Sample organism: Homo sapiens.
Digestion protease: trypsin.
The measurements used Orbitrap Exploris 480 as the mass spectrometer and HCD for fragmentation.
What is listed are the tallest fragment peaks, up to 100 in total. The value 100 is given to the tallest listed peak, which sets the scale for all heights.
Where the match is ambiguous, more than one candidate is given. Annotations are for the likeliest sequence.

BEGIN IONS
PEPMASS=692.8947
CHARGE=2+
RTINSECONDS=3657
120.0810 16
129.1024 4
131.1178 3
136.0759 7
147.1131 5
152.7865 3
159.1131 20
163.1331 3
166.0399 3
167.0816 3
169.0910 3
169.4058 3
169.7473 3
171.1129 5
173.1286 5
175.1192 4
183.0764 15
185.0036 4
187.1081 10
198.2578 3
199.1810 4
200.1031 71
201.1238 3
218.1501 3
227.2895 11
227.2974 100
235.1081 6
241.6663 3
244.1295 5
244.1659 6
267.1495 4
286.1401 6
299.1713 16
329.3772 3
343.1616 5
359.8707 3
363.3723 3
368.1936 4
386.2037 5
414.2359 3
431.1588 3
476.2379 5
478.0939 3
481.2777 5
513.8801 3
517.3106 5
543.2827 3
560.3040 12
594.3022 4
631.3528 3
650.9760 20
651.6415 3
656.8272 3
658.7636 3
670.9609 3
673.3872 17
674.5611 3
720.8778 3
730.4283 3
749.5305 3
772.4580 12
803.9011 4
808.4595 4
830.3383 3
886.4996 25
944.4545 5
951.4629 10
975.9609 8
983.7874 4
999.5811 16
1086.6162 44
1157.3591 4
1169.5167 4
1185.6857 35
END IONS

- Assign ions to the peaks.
    129.1024 y(1)-H2O
  147.1131 y(1)
  159.1131 int. VS-CO
  183.0764 b(2)-NH3
  187.1081 int. VS
  200.1031 b(2)
  201.1238 y(2)-NH3
  218.1501 y(2)
  299.1713 b(3)
  343.1616 int. LND
  368.1936 b(4)-H2O
  386.2037 b(4)
  414.2359 int. VSLN
  481.2777 b(5)-H2O
  543.2827 y(5)-NH3
  560.3040 y(5)
  673.3872 y(6)
  772.4580 y(7)
  808.4595 b(8)-NH3
  886.4996 y(8)
  999.5811 y(9)
  1086.6162 y(10)
  1185.6857 y(11)

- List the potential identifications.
  AQVSLNVLNDLAK (99%)

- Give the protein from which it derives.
  Utrophin (UTRN, P46939), residues 930 to 942.

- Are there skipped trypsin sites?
  None.